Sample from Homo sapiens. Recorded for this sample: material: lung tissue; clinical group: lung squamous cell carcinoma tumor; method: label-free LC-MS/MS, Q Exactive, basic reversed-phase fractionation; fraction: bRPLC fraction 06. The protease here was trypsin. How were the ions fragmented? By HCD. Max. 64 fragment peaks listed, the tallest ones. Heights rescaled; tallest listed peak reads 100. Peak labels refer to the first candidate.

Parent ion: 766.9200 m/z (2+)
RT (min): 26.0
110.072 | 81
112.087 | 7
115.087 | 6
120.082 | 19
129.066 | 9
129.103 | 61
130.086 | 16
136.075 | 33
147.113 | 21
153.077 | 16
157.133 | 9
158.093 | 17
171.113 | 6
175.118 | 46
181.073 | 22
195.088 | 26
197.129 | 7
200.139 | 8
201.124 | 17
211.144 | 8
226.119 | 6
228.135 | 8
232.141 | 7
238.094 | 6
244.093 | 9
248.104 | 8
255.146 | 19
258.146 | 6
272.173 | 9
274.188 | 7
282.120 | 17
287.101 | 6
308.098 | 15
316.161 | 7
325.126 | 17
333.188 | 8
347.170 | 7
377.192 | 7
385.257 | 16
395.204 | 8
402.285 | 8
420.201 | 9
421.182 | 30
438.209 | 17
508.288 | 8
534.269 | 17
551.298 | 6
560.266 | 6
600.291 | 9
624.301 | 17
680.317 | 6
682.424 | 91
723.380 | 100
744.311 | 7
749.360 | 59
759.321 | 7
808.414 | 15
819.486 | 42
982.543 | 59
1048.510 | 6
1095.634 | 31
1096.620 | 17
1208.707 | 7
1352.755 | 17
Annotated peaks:
ion	m/z
y(1)	175.118
y(2)	272.173
y(3)	385.257
y(6)	682.424
y(7)	819.486
y(8)	982.543
y(9)	1095.634
y(10)	1208.707
y(12)	1352.755
b(1)	181.073
b(2)	238.094
b(3)	325.126
b(4)	438.209
b(5)	551.298
y(1)-NH3	158.093
y(2)-NH3	255.146
b(4)-H2O	420.201
a(1)	153.077
internal-SI	201.124
internal-LP	211.144
internal-GSI	258.146
Imm-H	110.072
Imm-R-NH3	112.087
Imm-Y	136.075
What it could be:
- [Carbamyl]-HGSIIYHPSILPR	0.50
- [Carbamyl]-HGSIIYHPSLLPR	0.50
The I/L forms fit the peaks equally well.